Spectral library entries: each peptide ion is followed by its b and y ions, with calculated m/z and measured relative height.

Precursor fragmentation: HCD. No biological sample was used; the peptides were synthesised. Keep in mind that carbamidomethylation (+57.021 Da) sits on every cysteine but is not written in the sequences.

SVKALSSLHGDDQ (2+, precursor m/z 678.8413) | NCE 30
[
[585.791,10000] "y11^2+"
[1042.480,6802] "y10"
[858.359,5400] "y8"
[386.240,5000] "b4"
[971.443,4600] "y9"
[571.211,4399] "y5"
[605.807,2700] "b12^2+"
[499.324,2300] "b5"
[147.076,2000] "y1"
[1170.575,1899] "y11"
[771.327,1801] "y7"
[187.108,1600] "b2"
[262.103,1300] "y2"
[548.293,1300] "b11^2+"
[434.152,1200] "y4"
[315.203,1100] "b3"
[923.531,1100] "b9"
[684.295,1000] "y6"
[786.472,600] "b8"
[462.269,500] "b9^2+"
[635.325,400] "y12^2+"
[1210.606,400] "b12"
[377.130,300] "y3"
[490.780,300] "b10^2+"
[1095.579,300] "b11"
[673.388,200] "b7"
[980.552,100] "b10"
]

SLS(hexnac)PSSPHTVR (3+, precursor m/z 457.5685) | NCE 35
[
[880.464,10000] "y8"
[609.347,8599] "y5"
[201.123,7700] "b2"
[783.411,6802] "y7"
[440.735,5698] "y8^2+"
[696.379,4099] "y6"
[305.177,2500] "y5^2+"
[175.119,1700] "y1"
[375.235,1700] "y3"
[512.294,1400] "y4"
[256.651,1300] "y4^2+"
[348.693,1200] "y6^2+"
[392.209,800] "y7^2+"
[274.187,600] "y2"
]

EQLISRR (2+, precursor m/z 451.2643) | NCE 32
[
[175.119,10000] "y1"
[258.108,3101] "b2"
[386.743,3101] "y6^2+"
[418.252,1801] "y3"
[727.410,1600] "b6"
[644.420,1500] "y5"
[531.336,1400] "y4"
[371.193,1200] "b3"
[322.714,800] "y5^2+"
]

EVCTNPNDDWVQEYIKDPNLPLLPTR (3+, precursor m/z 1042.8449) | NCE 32
[
[1020.620,10000] "y9"
[696.440,4900] "y6"
[373.219,3401] "y3"
[1262.148,2900] "y21^2+"
[1135.647,2300] "y10"
[389.149,1500] "b3"
[229.118,1000] "b2"
[1376.826,800] "y12"
[486.303,700] "y4"
[632.375,700] "y11^2+"
[1041.573,700] "y17^2+"
[809.524,600] "y7"
[1539.889,600] "y13"
[1099.086,500] "y18^2+"
[1796.990,500] "y15"
[175.119,400] "y1"
[490.197,400] "b4"
[898.999,400] "y15^2+"
[948.533,400] "y16^2+"
[1319.169,400] "y22^2+"
[1668.932,400] "y14"
[510.814,300] "y9^2+"
[604.240,300] "b5"
[1156.600,300] "y19^2+"
[1213.621,300] "y20^2+"
[1369.693,300] "y23^2+"
[599.388,200] "y5"
[770.448,200] "y13^2+"
[923.567,200] "y8"
[348.724,100] "y6^2+"
[688.917,100] "y12^2+"
[834.970,100] "y14^2+"
[1449.708,100] "y24^2+"
[1896.059,100] "y16"
]

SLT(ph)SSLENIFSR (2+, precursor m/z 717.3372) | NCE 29
[
[965.505,10000] "y8"
[765.389,9302] "y6"
[878.473,8701] "y7"
[1052.537,6401] "y9"
[201.123,6299] "b2"
[409.219,6099] "y3"
[636.346,5400] "y5"
[262.151,2500] "y2"
[382.137,2500] "b3"
[522.303,1700] "y4"
[1233.551,1500] "y10"
]

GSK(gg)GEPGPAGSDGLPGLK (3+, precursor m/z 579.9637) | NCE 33
[
[414.271,10000] "y4"
[843.457,7998] "y9"
[727.337,5498] "b7"
[914.494,3701] "y10"
[506.277,2900] "y11^2+"
[583.314,2600] "y13^2+"
[584.377,2200] "y6"
[786.436,2100] "y8"
[573.263,2000] "b5"
[699.404,1700] "y7"
[1011.547,1000] "y11"
[147.113,900] "y1"
[387.199,900] "b3"
[412.698,900] "b8^2+"
[317.218,600] "y3"
[670.315,600] "b6"
[1068.568,600] "y12"
[364.172,500] "b7^2+"
[145.061,400] "b2"
[260.197,400] "y2"
[444.220,300] "b4"
[448.217,300] "b9^2+"
[534.788,300] "y12^2+"
[1165.621,300] "y13"
[527.355,200] "y5"
[895.427,200] "b9"
]

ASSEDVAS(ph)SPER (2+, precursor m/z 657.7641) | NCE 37
[
[488.246,10000] "y4"
[401.214,7798] "y3"
[175.119,7100] "y1"
[159.076,6602] "b2"
[490.178,3201] "b5"
[825.350,3101] "y7"
[655.245,2900] "y5"
[940.377,2700] "y8"
[375.151,1200] "b4"
[726.282,1100] "y6"
[413.179,1000] "y7^2+"
[304.162,700] "y2"
[246.108,600] "b3"
[589.246,600] "b6"
]